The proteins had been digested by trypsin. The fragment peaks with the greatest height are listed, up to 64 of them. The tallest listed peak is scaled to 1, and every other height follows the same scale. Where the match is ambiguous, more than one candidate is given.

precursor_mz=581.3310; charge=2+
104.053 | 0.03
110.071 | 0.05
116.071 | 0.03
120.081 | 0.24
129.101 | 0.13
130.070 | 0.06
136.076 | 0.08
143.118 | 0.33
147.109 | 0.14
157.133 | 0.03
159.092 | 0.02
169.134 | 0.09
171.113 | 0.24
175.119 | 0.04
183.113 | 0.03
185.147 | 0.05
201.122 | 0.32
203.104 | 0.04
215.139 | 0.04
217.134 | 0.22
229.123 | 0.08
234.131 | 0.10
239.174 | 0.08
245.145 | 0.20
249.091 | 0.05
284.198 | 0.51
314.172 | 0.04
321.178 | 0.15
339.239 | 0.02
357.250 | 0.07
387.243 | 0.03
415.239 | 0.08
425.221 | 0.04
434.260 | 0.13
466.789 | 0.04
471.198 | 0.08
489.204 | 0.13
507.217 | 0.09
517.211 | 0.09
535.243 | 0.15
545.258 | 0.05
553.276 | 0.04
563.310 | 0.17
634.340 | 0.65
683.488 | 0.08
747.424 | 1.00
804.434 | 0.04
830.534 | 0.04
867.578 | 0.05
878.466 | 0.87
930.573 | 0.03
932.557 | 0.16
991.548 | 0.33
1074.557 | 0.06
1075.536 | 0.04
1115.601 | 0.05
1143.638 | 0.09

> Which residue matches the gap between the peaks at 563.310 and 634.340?
A gap of 71.030 fits alanine (A), residue mass 71.037.

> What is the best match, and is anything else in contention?
GLLMLAELSSK
Confidence in the match: 0.99

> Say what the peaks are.
321.178 (y_3 +SSK), 434.260 (y_4 +L), 563.310 (y_5 +E), 634.340 (y_6 +A), 747.424 (y_7 +L), 878.466 (y_8 +M), 991.548 (y_9 +L), 171.113 (b_2 +GL), 284.198 (b_3 +L), 415.239 (b_4 +M), 129.101 (y_1-H2O), 143.118 (a_2), 387.243 (a_4), 183.113 (internal-LS-H2O), 201.122 (internal-LS), 314.172 (internal-LAE), 104.053 (imm M)

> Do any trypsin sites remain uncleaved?
It has none.

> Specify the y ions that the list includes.
y3, y4, y5, y6, y7, y8 and y9.

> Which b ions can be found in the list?
b2, b3 and b4.